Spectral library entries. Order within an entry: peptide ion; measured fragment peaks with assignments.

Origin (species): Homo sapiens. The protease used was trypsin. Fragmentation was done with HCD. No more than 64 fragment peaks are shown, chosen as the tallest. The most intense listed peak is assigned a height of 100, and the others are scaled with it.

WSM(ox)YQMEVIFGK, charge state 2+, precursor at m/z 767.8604
120.082   15 imm F
128.953   6
129.104   43 y1-H2O
130.066   40
130.087   7 y1-NH3
138.018   7
147.113   13 y1
159.093   25 imm W
175.087   21
181.708   9
186.125   16 y2-H2O
204.135   47 y2
217.098   20
229.118   10 EV internal
237.988   10
262.120   20
272.105   12
277.987   12
281.982   13
290.116   39
292.130   10 YQ internal
295.012   21
305.992   84
351.206   100 y3
392.993   14
403.139   14
421.152   19 b3
464.288   36 y4
563.277   12
563.357   15 y5
823.439   18 y7
934.475   17 y8-NH3
954.355   16 b7-H2O
1432.170   14
Estimated probability: 90%
Other possibilities: W(ox)SMYQMEVIFGK (prob. 5%)

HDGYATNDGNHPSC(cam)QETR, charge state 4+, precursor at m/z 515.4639
110.071   50 imm H
129.102   8
136.076   9 imm Y
147.113   5
158.093   4 y1-NH3
175.119   13 y1
181.108   4
216.098   3 TN internal
223.095   7
230.077   3 ND internal
235.083   4 b2-H2O
235.119   6 HP internal
252.109   3 NH internal
253.093   31 b2
259.140   3 y2-NH3
276.167   33 y2
287.135   4 ATN internal
291.121   6
292.104   14 b3-H2O
300.132   6
309.130   6 GNH internal
310.114   20 b3
314.131   3 b6-H2O 2+
348.640   5
357.155   3
379.136   4
396.163   7
405.209   11 y3
424.157   4 DGNH internal
439.196   8 y7 2+
445.183   36 a4
455.169   3 b4-H2O
473.178   60 b4
493.180   7
498.720   5 y8-H2O 2+
507.725   8 y8 2+
510.205   4
519.276   3
521.173   4
526.205   3 b5-H2O
533.268   8 y4
538.202   6
544.215   41 b5
584.744   6 y10-NH3 2+
593.257   9 y10 2+
627.252   12 b6-H2O
630.310   4
639.354   3
642.259   5 y11-NH3 2+
645.261   4 b6
650.770   10 y11 2+
689.354   3
690.769   3
693.300   9 y5
699.279   11 y12-NH3 2+
707.791   10 y12 2+
741.291   5 b7-H2O
749.802   4 y13-NH3 2+
763.306   3 y6-NH3
780.330   21 y6
859.370   6 y7-H2O
860.361   6 y7-NH3
877.383   100 y7
1014.446   5 y8
Estimated probability: 99%

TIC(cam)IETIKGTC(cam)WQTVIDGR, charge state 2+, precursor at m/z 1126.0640
129.102   17
133.043   32 imm C(cam)
158.092   4 y1-NH3
175.119   10 y1
187.144   38 a2
215.114   4 y2-NH3
215.139   14 b2
232.140   88 y2
234.145   4
246.127   26 IC(cam)-CO internal
274.122   35 IC(cam) internal
284.160   20
326.171   7 IET-H2O internal
344.180   7 IET internal
347.167   18 y3
357.159   7 b3-H2O
369.249   4
375.170   76 b3
385.154   4 C(cam)IE-H2O internal
397.244   11
403.164   24 C(cam)IE internal
427.215   4
460.251   19 y4
470.242   5 b4-H2O
476.215   5
486.201   28
488.253   14 b4
504.212   12 C(cam)IET internal
559.318   10 y5
569.238   5
571.290   4
587.247   5
589.298   4 a5
599.286   12 b5-H2O
617.296   8 b5
656.306   4
660.368   15 y6
682.321   9
700.334   17 b6-H2O
710.854   13 y12 2+
718.340   7 b6
788.427   8 y7
813.413   6 b7-H2O
817.916   5 y14 2+
882.935   4
974.505   12 y8
1009.995   4 y17-H2O 2+
1010.484   4
1018.998   15 y17 2+
1118.050   4
1134.536   14 y9
1189.558   7
1235.585   15 y10
1275.579   4 y11-NH3
1292.604   100 y11
1402.682   4 y12-H2O
1403.694   9
1420.700   74 y12
1533.781   20 y13
1634.831   28 y14
1746.840   6 y15-NH3
1763.874   21 y15
1765.849   5
1876.934   6
Estimated probability: 99%

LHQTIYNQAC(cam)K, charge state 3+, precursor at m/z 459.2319
110.072   8 imm H
119.050   4
129.103   10 y1-H2O
130.087   5 y1-NH3
132.077   2
133.044   5 imm C(cam)
136.076   100 imm Y
141.103   1
147.045   1
147.113   10 y1
149.045   1
166.062   4
167.056   5
175.119   3
187.145   2 TI-CO internal
199.180   1
212.103   2 QT-H2O internal
215.139   4 TI internal
223.156   3 a2
225.043   4
226.082   2
230.114   3 QT internal
232.076   4 AC(cam) internal
234.124   5
239.095   6
243.109   6 NQ internal
251.151   28 b2
261.088   2
266.124   4 HQ internal
278.113   6 YN internal
289.133   4 y2-H2O
295.102   2
299.062   4
300.958   3
307.144   23 y2
314.146   3 NQA internal
328.224   3
360.133   1 QAC(cam) internal
367.173   2 HQT internal
378.181   21 y3
379.213   12 b3
389.147   3
395.169   7
406.174   1 YNQ internal
415.162   3
436.233   3
462.247   17 b4-H2O
480.258   29 b4
488.224   4
489.215   9 y4-NH3
490.229   1
506.239   8 y4
565.347   4 a5
575.331   16 b5-H2O
586.237   3
593.341   10 b5
603.258   10 y5-NH3
619.291   3
620.284   21 y5
622.280   1
749.300   2
756.408   4 b6
766.319   9 y6-NH3
783.347   12 y6
Estimated probability: 99%